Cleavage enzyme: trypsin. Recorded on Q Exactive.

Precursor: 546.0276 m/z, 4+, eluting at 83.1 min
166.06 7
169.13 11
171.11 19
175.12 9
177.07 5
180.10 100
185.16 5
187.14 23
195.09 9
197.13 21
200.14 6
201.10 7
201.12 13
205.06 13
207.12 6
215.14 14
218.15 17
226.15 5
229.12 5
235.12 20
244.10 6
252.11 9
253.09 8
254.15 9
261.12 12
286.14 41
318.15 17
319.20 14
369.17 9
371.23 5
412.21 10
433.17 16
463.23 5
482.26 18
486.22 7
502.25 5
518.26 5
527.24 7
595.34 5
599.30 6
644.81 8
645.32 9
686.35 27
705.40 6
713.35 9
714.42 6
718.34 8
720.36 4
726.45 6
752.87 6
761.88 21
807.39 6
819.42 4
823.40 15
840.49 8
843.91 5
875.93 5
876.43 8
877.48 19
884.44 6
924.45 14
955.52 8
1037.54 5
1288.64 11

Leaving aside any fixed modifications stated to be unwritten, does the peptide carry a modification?
Yes. Modification(s): oxidation on M2.

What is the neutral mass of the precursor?
By the relation M = (m/z − 1.00728) × 4, M is 2180.081 Da.

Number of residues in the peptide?
20 amino acid residues.

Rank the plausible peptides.
- IM(ox)GLDLPHGGHLTHGFYTAK (99%)

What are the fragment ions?
218.15 = y2, 319.20 = y3, 482.26 = y4, 686.35 = y6, 823.40 = y7, 412.21 = y7^2+, 924.45 = y8, 1037.54 = y9, 1288.64 = y12, 713.35 = y13^2+, 761.88 = y14^2+, 875.93 = y16^2+, 261.12 = b2, 318.15 = b3, 518.26 = b15^3+, 200.14 = y2-H2O, 201.12 = y2-NH3, 752.87 = y14-H2O^2+, 197.13 = b2-CH4SO, 254.15 = b3-CH4SO, 595.34 = b6-CH4SO, 252.11 = internal-HGG, 286.14 = internal-GLD, 433.17 = internal-M(ox)GLD, 463.23 = internal-DLPH, 486.22 = internal-PHGGH, 599.30 = internal-PHGGHL, 876.43 = y16^2+ isotope

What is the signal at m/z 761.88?
The peak at m/z 761.88 belongs to y14^2+, i.e. the last 14 residues (PHGGHLTHGFYTAK), charge 2+.

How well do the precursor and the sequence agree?
The error is -1.1 ppm relative to the theoretical m/z of 546.0282.

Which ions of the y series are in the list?
y2, y3, y4, y6, y7, y8, y9, y12, y13, y14 and y16.

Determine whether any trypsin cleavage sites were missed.
Zero missed sites.